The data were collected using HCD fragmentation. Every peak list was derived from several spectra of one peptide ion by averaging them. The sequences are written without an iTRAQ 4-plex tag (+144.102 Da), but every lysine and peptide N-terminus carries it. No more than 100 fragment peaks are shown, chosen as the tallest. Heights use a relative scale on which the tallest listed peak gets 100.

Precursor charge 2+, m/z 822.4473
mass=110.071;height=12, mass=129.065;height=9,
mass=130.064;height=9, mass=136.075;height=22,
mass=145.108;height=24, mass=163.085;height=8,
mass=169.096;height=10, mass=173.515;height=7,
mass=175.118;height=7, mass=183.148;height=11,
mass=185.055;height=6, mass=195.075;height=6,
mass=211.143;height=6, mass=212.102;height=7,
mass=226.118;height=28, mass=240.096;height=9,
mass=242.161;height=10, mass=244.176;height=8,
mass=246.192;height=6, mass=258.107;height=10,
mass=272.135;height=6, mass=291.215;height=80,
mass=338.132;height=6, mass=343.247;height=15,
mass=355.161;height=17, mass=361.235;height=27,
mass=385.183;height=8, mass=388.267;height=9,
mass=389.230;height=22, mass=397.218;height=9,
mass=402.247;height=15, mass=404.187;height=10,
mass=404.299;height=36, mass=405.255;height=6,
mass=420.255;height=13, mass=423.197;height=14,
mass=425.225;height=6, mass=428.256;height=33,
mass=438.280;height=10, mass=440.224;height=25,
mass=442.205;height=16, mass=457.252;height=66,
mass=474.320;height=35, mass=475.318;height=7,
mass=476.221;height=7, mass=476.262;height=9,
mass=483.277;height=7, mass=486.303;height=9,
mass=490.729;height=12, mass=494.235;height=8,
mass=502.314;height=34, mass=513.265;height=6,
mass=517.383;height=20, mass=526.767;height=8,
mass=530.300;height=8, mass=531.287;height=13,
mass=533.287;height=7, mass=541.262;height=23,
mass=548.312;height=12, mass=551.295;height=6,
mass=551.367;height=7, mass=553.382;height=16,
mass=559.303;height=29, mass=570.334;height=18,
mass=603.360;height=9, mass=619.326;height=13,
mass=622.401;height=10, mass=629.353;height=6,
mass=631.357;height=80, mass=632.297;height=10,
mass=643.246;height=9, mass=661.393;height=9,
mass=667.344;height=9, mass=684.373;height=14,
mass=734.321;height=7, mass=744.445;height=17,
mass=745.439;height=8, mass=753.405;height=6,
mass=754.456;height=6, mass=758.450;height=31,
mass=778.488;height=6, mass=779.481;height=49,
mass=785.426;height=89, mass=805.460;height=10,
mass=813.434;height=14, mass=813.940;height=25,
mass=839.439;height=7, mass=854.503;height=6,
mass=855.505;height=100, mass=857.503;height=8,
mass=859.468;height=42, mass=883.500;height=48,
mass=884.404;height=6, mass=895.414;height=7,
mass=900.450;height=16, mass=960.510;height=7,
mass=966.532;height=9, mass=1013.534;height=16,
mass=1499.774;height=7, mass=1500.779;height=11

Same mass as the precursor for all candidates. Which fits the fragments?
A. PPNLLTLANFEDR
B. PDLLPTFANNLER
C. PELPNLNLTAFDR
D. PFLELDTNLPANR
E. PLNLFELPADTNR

PFLELDTNLPANR, labeled D. Matched b and y ions by option: 2 for A, 3 for B, 2 for C, 14 for D and 2 for E.

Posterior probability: 99%
Ion assignments:
cleaved tag	145.108
y_1	175.118
b_1	242.161
y_2-NH3	272.135
a_2	361.235
b_2	389.230
y_4-NH3	440.224
y_4	457.252
a_3	474.320
a_3 13C	475.318
b_3	502.314
y_5	570.334
a_4	603.360
y_11-H2O(2+)	619.326
b_4	631.357
y_6-NH3	667.344
y_6	684.373
b_5	744.445
b_5 13C	745.439
y_7	785.426
parent-H2O(2+)	813.434
parent-NH3(2+)	813.940
b_6	859.468
y_8	900.450
b_7	960.510
y_9	1013.534